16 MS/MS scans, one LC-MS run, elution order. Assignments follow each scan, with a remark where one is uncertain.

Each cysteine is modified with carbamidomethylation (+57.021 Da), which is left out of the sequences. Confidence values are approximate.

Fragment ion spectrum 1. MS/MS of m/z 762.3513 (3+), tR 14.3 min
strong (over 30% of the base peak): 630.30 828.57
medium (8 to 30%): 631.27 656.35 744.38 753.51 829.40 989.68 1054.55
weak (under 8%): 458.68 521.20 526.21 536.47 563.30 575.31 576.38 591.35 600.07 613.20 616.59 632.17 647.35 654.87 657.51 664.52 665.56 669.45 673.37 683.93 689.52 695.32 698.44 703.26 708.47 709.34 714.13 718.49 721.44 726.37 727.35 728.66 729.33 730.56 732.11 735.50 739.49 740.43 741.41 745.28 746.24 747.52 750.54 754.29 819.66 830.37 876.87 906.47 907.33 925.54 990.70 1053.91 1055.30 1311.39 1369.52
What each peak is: y(5) at 630.30; y(12) at 1369.52; b(8)²⁺ at 458.68; b(12)²⁺ at 664.52; b(13)²⁺ +Q at 728.66; b(15)²⁺ +AE at 828.57; b(16)²⁺ +P at 876.87; b(18)²⁺ +PQ at 989.68; b(6)-H2O at 698.44; y(5) iso1 at 631.27
Match: RHLATHAEPGQEQAEPPQEC (confidence 0.90)

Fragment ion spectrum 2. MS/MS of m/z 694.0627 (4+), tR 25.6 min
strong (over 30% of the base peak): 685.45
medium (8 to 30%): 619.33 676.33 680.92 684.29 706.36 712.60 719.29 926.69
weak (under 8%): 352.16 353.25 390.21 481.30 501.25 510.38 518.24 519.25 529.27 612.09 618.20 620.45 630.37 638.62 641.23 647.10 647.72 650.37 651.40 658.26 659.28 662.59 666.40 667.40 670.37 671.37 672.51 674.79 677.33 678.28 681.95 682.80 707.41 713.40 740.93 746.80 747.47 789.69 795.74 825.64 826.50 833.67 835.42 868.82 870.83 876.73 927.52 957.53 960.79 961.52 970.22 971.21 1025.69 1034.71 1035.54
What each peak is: y(3) +NEK at 390.21; y(4) +Q at 518.24; y(5) +T at 619.33; y(6) +S at 706.36; y(7) +E at 835.42; b(12)²⁺ at 712.60; b(16)²⁺ at 926.69; b(19)³⁺ +SES at 719.29; y(5) iso1 at 620.45; y(6) iso1 at 707.41
Match: PGHYEFTQVHNLPESDSESTQNEK (confidence 0.99)

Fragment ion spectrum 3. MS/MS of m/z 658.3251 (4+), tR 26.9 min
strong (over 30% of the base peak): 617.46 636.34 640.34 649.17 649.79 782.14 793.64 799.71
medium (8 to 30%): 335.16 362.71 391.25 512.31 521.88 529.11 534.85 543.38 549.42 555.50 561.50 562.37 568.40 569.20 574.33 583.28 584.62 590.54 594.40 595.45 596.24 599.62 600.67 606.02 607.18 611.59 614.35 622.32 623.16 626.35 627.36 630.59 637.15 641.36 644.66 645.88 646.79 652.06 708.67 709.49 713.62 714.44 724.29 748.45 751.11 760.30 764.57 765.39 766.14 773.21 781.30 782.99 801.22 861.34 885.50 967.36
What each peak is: y(2) +CR at 335.16; y(5) +PYE at 724.29; y(6) +G at 781.30; y(8) +GE at 967.36; y(15)²⁺ at 885.50; y(21)³⁺ at 799.71; b(7) at 748.45; b(10)²⁺ +ISH at 543.38; b(13)²⁺ +QLV at 713.62; b(14)²⁺ +H at 782.14; b(17)³⁺ +TGE at 617.46; b(18)³⁺ +G at 636.34; b(8) or b(16)²⁺ at 861.34
Match: FSQKGSLISHQLVHTGEGPYECR (confidence 0.99)

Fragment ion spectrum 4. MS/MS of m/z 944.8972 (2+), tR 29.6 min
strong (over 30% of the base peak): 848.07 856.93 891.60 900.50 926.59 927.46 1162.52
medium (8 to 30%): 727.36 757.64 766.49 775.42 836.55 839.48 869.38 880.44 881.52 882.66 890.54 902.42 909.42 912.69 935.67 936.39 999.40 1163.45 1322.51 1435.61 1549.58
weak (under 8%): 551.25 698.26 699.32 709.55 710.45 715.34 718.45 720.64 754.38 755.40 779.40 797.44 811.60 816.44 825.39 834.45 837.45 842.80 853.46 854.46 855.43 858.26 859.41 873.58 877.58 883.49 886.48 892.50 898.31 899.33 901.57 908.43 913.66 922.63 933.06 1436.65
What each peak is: y(6) at 727.36; y(7) +Y at 890.54; y(13)²⁺ at 816.44; b(8) at 898.31; b(9) +T at 999.40; b(10) +Y at 1162.52; b(11) +C at 1322.51; b(12) +L at 1435.61; b(13) +N at 1549.58; b(13)²⁺ at 775.42; b(14)²⁺ +Y at 856.93; b(15)²⁺ +S at 900.50; b(8)-H2O at 880.44; p-H2O²⁺ at 935.67; b(8)-H2O iso1 at 881.52; b(10) iso1 at 1163.45; b(12) iso1 at 1436.65
Match: GSLCQSHQTYCLNYSA (confidence 0.99)

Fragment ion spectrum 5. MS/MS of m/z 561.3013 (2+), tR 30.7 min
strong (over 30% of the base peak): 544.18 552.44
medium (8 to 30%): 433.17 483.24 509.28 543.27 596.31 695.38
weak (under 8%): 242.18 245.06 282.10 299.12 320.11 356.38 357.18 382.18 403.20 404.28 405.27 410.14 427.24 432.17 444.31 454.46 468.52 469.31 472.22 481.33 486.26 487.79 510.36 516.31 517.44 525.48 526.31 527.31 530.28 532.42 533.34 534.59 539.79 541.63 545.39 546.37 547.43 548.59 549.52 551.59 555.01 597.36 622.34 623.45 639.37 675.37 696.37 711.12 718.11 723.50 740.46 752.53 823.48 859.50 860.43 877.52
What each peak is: y(2) +PE at 245.06; y(3) +H at 382.18; y(4) +T at 483.24; y(5) +L at 596.31; y(6) +V at 695.38; y(7) +Q at 823.48; b(3) +QGL at 299.12; b(5) +QV at 526.31; b(6) +L at 639.37; b(7) +T at 740.46; b(8) +H at 877.52; b(3)-NH3 at 282.10; b(4)-NH3 at 410.14; b(5)-NH3 at 509.28; b(6)-NH3 at 622.34; b(7)-NH3 at 723.50; b(8)-H2O at 859.50; b(8)-NH3 at 860.43; p-H2O²⁺ at 552.44; b(5)-NH3 iso1 at 510.36; y(5) iso1 at 597.36; b(6)-NH3 iso1 at 623.45; y(6) iso1 at 696.37
Match: QGLQVLTHPE (confidence 0.99)

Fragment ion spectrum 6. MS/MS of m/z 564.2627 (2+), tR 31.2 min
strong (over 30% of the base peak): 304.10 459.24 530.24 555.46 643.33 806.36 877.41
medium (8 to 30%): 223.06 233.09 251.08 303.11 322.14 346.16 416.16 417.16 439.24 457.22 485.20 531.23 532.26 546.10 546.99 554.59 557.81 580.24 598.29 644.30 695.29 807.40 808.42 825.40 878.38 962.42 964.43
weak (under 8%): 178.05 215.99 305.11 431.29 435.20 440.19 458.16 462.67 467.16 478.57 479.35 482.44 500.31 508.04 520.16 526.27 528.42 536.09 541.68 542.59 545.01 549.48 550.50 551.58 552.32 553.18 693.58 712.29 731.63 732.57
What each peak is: y(2) +HM(ox) at 303.11; y(3) +I at 416.16; y(4) +N at 530.24; y(5) +L at 643.33; y(6) +Y at 806.36; y(7) +A at 877.41; y(7)²⁺ at 439.24; y(8) +S at 964.43; b(2) +YS at 251.08; b(3) +A at 322.14; b(4) +Y at 485.20; b(5) +L at 598.29; b(6) +N at 712.29; b(7) +I at 825.40; b(8) +H at 962.42; b(2)-H2O at 233.09; b(3)-H2O at 304.10; b(4)-H2O at 467.16; b(5)-H2O at 580.24; b(6)-NH3 at 695.29; a(2) at 223.06; a(4) at 457.22; p-H2O²⁺ at 555.46; y(4) iso1 at 531.23; y(5) iso1 at 644.30; y(7) iso1 at 878.38
Match: YSAYLNIHM(ox) (confidence 0.99)

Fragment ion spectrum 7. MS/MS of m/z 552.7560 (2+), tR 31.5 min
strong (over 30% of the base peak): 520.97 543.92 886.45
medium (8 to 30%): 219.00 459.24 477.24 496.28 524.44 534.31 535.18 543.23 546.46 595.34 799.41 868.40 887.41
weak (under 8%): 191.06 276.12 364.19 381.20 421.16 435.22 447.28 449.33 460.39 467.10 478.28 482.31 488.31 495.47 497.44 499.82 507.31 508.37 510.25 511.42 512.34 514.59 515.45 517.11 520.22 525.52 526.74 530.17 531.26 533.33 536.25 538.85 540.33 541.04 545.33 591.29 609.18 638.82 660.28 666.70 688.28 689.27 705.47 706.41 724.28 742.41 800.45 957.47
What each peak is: y(3) +FSK at 381.20; y(4) +D at 496.28; y(5) +V at 595.34; y(6) +F at 742.41; y(7) +G at 799.41; y(8) +S at 886.45; y(9) +A at 957.47; b(2) +M(ox)A at 219.00; b(5) +SGF at 510.25; b(7) +VD at 724.28; y(3)-NH3 at 364.19; y(8)-H2O at 868.40; b(6)-H2O at 591.29; a(2) at 191.06; p-H2O²⁺ at 543.92; y(4) iso1 at 497.44; y(7) iso1 at 800.45; y(8) iso1 at 887.41
Match: M(ox)ASGFVDFSK (confidence 0.99)

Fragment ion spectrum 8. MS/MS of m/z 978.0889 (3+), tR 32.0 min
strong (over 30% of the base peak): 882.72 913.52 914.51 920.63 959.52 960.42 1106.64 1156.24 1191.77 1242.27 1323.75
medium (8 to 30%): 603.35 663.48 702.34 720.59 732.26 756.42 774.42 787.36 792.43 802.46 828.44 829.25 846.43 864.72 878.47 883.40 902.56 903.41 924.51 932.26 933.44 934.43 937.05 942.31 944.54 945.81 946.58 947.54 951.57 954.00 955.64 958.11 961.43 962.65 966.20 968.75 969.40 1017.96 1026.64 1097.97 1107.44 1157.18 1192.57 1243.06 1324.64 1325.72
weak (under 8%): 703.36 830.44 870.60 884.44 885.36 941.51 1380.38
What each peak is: y(7) at 787.36; y(12)²⁺ at 663.48; y(14)²⁺ +YD at 802.46; y(16)²⁺ +CC at 962.65; y(17)²⁺ +Q at 1026.64; y(18)²⁺ +C at 1106.64; y(19)²⁺ +V at 1156.24; y(20)²⁺ +A at 1191.77; y(21)²⁺ +T at 1242.27; y(22)²⁺ +Y at 1323.75; y(23)²⁺ +L at 1380.38; y(23)³⁺ at 920.63; b(6)-H2O at 603.35; b(7)-H2O at 702.34; b(7) or y(13)²⁺ at 720.59; y(15)²⁺ or y(22)³⁺ at 882.72; b(7)-H2O iso1 at 703.36
Match: ATLYTAVCQCCYDCHAGIHGEAFAR selected as M+1 (confidence 0.98)

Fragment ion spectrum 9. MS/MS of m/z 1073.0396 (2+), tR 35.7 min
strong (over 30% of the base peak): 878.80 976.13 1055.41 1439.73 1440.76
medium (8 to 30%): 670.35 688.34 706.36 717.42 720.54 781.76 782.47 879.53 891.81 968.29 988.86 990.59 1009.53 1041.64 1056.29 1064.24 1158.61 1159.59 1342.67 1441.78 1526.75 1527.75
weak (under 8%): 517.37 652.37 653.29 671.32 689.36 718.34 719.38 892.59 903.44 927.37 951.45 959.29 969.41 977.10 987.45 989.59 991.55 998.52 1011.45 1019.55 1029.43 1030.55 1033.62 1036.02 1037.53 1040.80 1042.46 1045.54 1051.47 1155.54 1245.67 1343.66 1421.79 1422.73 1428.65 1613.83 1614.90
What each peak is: y(5) at 517.37; y(7) +SL at 717.42; y(9) +SV at 903.44; y(10) +S at 990.59; y(12) +PA at 1158.61; y(13) +S at 1245.67; y(14) +P at 1342.67; y(15) +P at 1439.73; y(15)²⁺ at 720.54; y(16) +S at 1526.75; y(17) +S at 1613.83; y(20)²⁺ +SFS at 968.29; b(7) at 706.36; b(10) +PPS at 987.45; b(12) +PA at 1155.54; b(15) +SSV at 1428.65; y(15)-H2O at 1421.79; b(7)-H2O at 688.34; p-H2O²⁺ at 1064.24; y(7) iso1 at 718.34; y(10) iso1 at 991.55; y(12) iso1 at 1159.59; y(14) iso1 at 1343.66; y(15) iso1 at 1440.76; y(16) iso1 at 1527.75; y(17) iso1 at 1614.90
Match: PLSFSSSPPSPASSVSLNQGAK (confidence 0.99)

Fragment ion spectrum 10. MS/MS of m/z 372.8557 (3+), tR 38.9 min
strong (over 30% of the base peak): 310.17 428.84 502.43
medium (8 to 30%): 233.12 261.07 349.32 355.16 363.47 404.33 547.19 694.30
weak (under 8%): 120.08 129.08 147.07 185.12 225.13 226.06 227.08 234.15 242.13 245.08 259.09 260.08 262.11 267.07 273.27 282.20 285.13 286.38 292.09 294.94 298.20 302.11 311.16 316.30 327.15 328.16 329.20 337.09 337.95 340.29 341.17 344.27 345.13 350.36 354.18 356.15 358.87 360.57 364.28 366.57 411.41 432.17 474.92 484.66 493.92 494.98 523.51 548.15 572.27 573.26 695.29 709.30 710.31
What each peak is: y(1) +K at 147.07; y(2) +Y at 310.17; y(4) +FD at 572.27; y(5)²⁺ +H at 355.16; y(6)²⁺ +F at 428.84; y(7)²⁺ +F at 502.43; b(2) +IF at 261.07; b(4)²⁺ +FH at 273.27; b(6)²⁺ +FD at 404.33; a(2) at 233.12; imm. F at 120.08; y(4) iso1 at 573.26
Match: IFFHFDYK (confidence 0.99)

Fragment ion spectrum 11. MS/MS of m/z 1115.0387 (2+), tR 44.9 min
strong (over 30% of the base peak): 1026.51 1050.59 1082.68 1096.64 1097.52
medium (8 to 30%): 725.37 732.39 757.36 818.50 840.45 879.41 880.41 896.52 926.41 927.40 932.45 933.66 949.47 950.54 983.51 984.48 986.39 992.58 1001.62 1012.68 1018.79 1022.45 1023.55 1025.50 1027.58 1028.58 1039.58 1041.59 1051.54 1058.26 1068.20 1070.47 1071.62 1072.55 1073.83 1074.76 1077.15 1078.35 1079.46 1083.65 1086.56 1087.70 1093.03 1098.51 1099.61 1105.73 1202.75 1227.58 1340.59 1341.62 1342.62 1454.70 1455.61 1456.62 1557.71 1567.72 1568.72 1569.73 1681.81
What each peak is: y(6) at 732.39; y(7) +M(ox) at 879.41; y(8) +F at 1026.51; y(9) +A at 1097.52; y(11) +NE at 1340.59; y(12) +N at 1454.70; y(13) +L at 1567.72; y(16)²⁺ +ANI at 933.66; b(9) at 1001.62; b(9)-NH3 at 984.48; y(7) iso1 at 880.41; y(9) iso1 at 1098.51
Match: MMVANILNNEAFM(ox)NQEITK selected as M+2 (confidence 0.70); MMVAN(deam)ILNNEAFM(ox)NQEITK selected as M+1 (confidence 0.10); MMVANILN(deam)NEAFM(ox)NQEITK selected as M+1 (confidence 0.05); MMVANILNNEAFM(ox)N(deam)QEITK selected as M+1 (confidence 0.05)
Either deamidation, or the instrument picked a heavier isotope.

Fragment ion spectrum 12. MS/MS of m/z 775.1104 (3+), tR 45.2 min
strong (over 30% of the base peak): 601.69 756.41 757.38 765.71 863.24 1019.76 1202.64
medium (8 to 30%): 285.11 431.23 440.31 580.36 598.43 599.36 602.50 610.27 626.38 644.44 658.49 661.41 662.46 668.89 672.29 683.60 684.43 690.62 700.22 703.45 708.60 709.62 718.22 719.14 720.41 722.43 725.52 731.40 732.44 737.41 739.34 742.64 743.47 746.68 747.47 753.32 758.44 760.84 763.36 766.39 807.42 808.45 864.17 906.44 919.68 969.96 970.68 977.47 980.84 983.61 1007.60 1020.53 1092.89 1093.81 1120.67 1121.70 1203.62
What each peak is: none
Match: no confident match

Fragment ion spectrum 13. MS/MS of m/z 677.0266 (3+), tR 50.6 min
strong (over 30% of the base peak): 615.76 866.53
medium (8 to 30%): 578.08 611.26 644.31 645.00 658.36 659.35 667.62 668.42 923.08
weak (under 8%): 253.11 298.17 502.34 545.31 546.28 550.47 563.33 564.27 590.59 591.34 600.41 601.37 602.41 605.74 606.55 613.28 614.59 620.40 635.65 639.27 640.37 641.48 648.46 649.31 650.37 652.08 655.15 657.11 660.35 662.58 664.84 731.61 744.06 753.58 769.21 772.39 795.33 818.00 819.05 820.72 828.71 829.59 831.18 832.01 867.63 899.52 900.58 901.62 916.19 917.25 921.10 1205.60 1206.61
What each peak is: y(6) at 545.31; y(11)²⁺ at 620.40; y(16)²⁺ at 818.00; y(17)²⁺ +P at 866.53; y(17)³⁺ at 578.08; y(18)²⁺ +L at 923.08; y(18)³⁺ at 615.76; b(3) +LAL at 298.17; b(18)²⁺ at 921.10; y(11)-H2O²⁺ at 611.26
Match: LALPGAGIPFWSHHGDAILG (confidence 0.99)

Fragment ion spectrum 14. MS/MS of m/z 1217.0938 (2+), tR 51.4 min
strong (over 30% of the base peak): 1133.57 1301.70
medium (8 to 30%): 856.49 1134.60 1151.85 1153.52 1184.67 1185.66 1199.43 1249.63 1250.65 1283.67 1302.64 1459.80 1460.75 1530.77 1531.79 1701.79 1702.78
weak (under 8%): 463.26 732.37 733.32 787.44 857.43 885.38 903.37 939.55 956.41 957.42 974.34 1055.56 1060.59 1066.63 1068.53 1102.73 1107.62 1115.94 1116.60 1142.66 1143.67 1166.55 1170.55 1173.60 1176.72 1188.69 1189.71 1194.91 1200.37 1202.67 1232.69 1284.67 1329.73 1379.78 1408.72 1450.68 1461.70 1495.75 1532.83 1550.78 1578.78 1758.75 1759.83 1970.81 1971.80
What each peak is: y(4) at 463.26; y(7) +GPD at 732.37; y(12) at 1249.63; y(14) +PL at 1459.80; y(15) +A at 1530.77; b(8) at 903.37; b(9) +A at 974.34; b(11) +PL at 1184.67; b(16) at 1701.79; b(17) +G at 1758.75; b(19) +PD at 1970.81; b(22)²⁺ +PYA at 1151.85; b(8)-H2O at 885.38; b(9)-H2O at 956.41; b(11)-H2O at 1166.55; y(7) iso1 at 733.32; b(9)-H2O iso1 at 957.42; b(11) iso1 at 1185.66; y(12) iso1 at 1250.65; y(14) iso1 at 1460.75; y(15) iso1 at 1531.79; b(16) iso1 at 1702.78; b(17) iso1 at 1759.83; b(19) iso1 at 1971.80
Match: VDDEEDTVAPLPGHLLGPDPYAL (confidence 0.90)

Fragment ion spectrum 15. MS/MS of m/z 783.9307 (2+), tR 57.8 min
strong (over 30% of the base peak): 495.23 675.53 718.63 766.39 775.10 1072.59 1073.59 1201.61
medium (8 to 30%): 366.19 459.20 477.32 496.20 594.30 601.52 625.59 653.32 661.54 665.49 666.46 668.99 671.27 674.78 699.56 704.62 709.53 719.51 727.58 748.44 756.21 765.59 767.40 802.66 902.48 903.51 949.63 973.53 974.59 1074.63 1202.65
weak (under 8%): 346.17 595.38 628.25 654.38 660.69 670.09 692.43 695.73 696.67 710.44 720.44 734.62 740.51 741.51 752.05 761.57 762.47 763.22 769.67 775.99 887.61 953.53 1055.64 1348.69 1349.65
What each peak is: y(3) +FSL at 366.19; y(4) +E at 495.23; y(5) +V at 594.30; b(8) at 902.48; b(9) +A at 973.53; b(10) +V at 1072.59; b(11) +E at 1201.61; b(11)²⁺ at 601.52; b(12) +F at 1348.69; b(13)²⁺ +S at 718.63; y(4)-H2O at 477.32; b(6)-NH3 at 671.27; b(10)-NH3 at 1055.64; p-H2O²⁺ at 775.10; y(4) iso1 at 496.20; b(9) iso1 at 974.59; b(10) iso1 at 1073.59; b(11) iso1 at 1202.65; b(12) iso1 at 1349.65
Match: GLLTFRDVAVEFSL (confidence 0.90)

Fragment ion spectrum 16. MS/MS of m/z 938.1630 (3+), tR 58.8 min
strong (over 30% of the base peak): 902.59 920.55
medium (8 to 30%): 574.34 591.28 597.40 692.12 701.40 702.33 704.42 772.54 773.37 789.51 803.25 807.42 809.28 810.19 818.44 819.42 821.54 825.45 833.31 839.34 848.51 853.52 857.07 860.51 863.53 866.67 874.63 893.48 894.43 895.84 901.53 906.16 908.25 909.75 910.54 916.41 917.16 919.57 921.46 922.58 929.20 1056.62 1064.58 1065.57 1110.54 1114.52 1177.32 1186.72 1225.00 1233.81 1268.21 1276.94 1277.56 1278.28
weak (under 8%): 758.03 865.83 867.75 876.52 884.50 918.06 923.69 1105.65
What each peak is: y(6) at 701.40; y(7) +A at 772.54; y(8) +E at 901.53; y(9) +Y at 1064.58; b(18)²⁺ at 1056.62; b(20)²⁺ +IQ at 1177.32; b(21)²⁺ +L at 1233.81; y(8)-NH3 at 884.50; b(15)-H2O²⁺ at 865.83; b(14)²⁺ or y(14)²⁺ at 818.44; y(9) iso1 at 1065.57
Match: ILM(ox)EEKSPSFQLESLYEAIQLSLK (confidence 0.90)

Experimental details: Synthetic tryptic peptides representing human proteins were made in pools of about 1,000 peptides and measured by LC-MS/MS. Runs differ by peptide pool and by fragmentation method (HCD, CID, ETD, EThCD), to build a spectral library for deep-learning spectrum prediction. Experimental condition: run type: standard; material: synthetic tryptic peptide pool. Mass spectrometer: Orbitrap Fusion ETD. Fragmentation method: CID. Expect fragment mass errors of up to 0.5 m/z. The peptides are synthetic standards.